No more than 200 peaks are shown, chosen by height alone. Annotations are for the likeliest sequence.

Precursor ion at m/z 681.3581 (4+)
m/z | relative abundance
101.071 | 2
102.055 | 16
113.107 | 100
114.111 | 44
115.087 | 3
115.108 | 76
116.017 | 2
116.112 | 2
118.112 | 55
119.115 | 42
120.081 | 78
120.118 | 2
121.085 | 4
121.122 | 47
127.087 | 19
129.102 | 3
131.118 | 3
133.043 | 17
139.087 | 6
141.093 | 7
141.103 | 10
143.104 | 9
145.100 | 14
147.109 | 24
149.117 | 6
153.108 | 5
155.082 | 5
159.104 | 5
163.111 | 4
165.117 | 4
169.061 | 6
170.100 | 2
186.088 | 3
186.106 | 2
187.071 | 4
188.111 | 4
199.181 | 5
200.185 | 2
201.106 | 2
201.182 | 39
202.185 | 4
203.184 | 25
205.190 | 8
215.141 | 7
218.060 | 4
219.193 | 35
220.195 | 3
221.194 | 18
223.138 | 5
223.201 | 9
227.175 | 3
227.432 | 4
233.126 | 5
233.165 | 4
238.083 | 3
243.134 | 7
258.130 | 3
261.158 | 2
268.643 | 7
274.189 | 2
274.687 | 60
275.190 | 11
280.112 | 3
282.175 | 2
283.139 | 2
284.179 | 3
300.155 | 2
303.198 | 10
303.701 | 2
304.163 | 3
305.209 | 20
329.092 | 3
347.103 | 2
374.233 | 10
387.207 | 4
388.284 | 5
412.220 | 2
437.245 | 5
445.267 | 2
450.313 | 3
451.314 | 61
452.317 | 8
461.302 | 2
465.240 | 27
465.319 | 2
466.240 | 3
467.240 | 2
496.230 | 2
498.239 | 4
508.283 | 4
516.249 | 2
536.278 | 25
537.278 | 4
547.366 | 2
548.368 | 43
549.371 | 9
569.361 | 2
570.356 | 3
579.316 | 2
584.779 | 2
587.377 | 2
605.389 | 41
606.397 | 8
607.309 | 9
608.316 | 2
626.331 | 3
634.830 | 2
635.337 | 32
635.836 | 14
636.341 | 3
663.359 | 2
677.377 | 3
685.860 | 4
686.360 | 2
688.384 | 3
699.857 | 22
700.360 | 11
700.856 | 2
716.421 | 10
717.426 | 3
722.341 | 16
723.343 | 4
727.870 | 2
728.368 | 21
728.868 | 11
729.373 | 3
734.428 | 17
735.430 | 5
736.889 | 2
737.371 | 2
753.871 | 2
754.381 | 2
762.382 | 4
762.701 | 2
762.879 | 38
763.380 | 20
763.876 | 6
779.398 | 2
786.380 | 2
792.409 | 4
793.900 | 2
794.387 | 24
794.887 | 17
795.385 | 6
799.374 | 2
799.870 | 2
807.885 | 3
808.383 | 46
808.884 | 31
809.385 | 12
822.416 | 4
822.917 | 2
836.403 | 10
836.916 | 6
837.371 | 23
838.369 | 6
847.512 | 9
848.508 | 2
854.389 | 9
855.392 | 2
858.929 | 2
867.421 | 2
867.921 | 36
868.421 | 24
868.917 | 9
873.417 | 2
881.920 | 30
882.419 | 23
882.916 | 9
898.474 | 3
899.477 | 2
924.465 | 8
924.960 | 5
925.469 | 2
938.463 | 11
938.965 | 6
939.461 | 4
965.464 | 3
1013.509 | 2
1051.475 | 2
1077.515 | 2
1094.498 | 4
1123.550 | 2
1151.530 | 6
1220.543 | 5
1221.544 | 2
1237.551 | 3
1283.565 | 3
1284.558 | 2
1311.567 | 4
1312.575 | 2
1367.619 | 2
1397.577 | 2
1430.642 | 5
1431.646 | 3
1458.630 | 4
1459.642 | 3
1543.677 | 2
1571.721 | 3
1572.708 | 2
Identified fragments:
* 113.11 = tag reporter
* 115.11 = tag reporter
* 451.31 = y1
* 274.69 = y2^2
* 118.11 = tag reporter
* 121.12 = tag reporter
* 808.38 = b9^2
* 114.11 = tag reporter
* 548.37 = y2
* 119.12 = tag reporter
* 605.39 = y3
* 635.34 = b6^2
* 808.88 = b9^2+i
* 881.92 = b10^2
* 465.24 = b1
* 536.28 = b2
* 882.42 = b10^2+i
* 837.37 = b5
* 699.86 = b7^2
* 728.37 = b8^2
* 305.21 = cleaved tag
* 127.09 = internal GP-CO
* 133.04 = Imm-C(cam)
* 734.43 = y4
* 722.34 = b4
* 102.06 = Imm-E
* 635.84 = b6^2+i
* 809.39 = b9^2+2i
* 700.36 = b7^2+i
* 728.87 = b8^2+i
* 938.46 = b11^2
* 275.19 = y2^2+i
* 716.42 = y4-H2O
* 303.20 = y3^2
* 847.51 = y5
* 607.31 = b3
* 882.92 = b10^2+2i
* 549.37 = y2+i
* 606.40 = y3+i
* 452.32 = y1+i
* 243.13 = internal LE
* 938.97 = b11^2+i
* 838.37 = b5+i
* 735.43 = y4+i
* 199.18 = internal LL-CO
* 437.25 = a1
* 155.08 = internal GP
* 537.28 = b2+i
* 723.34 = b4+i
* 187.07 = internal AD
* 508.28 = a2
* 233.17 = internal FL-CO
* 939.46 = b11^2+2i
* 218.06 = internal GC[+57.0215]
* 729.37 = b8^2+2i
* 677.38 = internal DK[+304.2054]E
* 466.24 = b1+i
* 636.34 = b6^2+2i
* 227.18 = internal LL
* 329.09 = internal EGC[+57.0215]-H2O
* 717.43 = y4-H2O+i
* 626.33 = b6-H2O^2
* 347.10 = internal EGC[+57.0215]
* 116.11 = tag reporter
* 663.36 = internal DDK[+304.2054]
* 303.70 = y3^2+i
* 799.37 = b9-H2O^2
* 300.16 = internal LEG
* 587.38 = y3-H2O
* 608.32 = b3+i
* 848.51 = y5+i
* 120.12 = tag reporter
* 467.24 = b1+2i
* 700.86 = b7^2+2i
* 799.87 = b9-H2O^2+i
* 579.32 = a3
* 779.40 = internal K[+304.2054]EGC[+57.0215]
* 261.16 = internal FL
* 200.19 = internal LL-CO+i
Sequence: [+304.2054]-C[+57.0215]AADDK[+304.2054]EGC[+57.0215]FLLEGPK[+304.2054] (99%)
Molecular formula: C97[13C]21H192N29[15N]3O36S2; Backbone bonds with an ion: 15 of 15; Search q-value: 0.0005; Specificity: one end was not made by the enzyme; Stretches of unproven order: none

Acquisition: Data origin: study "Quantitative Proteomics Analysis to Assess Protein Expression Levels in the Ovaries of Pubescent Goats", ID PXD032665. Material from Capra hircus was analysed. Experimental condition: strain: Anhui white goat; material: ovary; itraq mix: prepubertal and pubertal ovaries. Digestion: trypsin. The peptides were measured on Q Exactive HF.